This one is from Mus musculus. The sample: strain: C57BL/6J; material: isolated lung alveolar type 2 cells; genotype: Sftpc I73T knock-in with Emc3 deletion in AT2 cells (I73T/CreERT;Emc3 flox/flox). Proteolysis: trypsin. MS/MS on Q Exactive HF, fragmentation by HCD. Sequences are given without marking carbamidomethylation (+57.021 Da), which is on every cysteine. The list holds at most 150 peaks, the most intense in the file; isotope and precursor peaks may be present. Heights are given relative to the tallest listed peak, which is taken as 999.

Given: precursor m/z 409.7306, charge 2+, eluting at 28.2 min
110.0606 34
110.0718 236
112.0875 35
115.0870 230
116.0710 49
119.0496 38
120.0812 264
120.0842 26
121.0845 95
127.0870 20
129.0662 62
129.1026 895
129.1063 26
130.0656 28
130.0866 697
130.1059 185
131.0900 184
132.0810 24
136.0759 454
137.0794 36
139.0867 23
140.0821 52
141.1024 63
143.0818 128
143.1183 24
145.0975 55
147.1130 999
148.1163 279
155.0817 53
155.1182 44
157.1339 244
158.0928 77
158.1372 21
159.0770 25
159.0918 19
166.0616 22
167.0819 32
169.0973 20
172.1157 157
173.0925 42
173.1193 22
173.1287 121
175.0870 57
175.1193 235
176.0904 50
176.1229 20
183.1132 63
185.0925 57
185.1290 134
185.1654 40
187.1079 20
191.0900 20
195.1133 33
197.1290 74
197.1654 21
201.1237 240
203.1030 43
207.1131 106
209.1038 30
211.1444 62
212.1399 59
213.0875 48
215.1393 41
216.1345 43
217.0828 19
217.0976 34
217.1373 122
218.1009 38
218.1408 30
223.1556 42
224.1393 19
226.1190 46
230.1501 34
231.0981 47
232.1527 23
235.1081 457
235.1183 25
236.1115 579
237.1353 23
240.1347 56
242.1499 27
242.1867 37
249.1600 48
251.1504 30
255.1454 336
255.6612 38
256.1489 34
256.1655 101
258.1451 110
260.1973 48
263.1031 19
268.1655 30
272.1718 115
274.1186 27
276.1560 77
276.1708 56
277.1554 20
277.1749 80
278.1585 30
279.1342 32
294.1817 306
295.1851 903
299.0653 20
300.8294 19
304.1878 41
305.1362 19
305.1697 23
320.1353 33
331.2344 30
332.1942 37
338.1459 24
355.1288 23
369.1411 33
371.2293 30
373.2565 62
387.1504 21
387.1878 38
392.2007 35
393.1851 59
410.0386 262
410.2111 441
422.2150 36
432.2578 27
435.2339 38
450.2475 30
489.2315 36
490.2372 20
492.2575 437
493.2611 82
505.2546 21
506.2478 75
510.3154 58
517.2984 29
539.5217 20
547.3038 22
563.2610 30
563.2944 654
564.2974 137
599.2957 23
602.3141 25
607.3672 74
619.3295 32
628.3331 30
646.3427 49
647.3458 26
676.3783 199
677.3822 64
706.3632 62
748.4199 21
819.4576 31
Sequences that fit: {"AALAGYPR": "secure"}
Modifications: none | Intensity explained: 22% | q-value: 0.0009 | Protein: Platelet-activating factor acetylhydrolase IB subunit alpha1 (Pafah1b3, Q61205) | Taxon: Mus musculus | Precursor neutral mass: 817.447 Da | Residues whose order the peaks leave open: none
Fragment ions:
  563.29 y5
  136.08 Y immonium
  492.26 y4
  255.15 y2-NH3
  175.12 y1
  115.09 a2
  676.38 y6
  564.30 y5 iso1
  143.08 b2
  272.17 y2
  256.17 b3
  493.26 y4 iso1
  158.09 y1-NH3
  677.38 y6 iso1
  435.23 y3
  137.08 Y immonium iso1
  112.09 R-NH3 immonium
  256.15 y2-NH3 iso1
  242.15 internal-LAG
  176.12 y1 iso1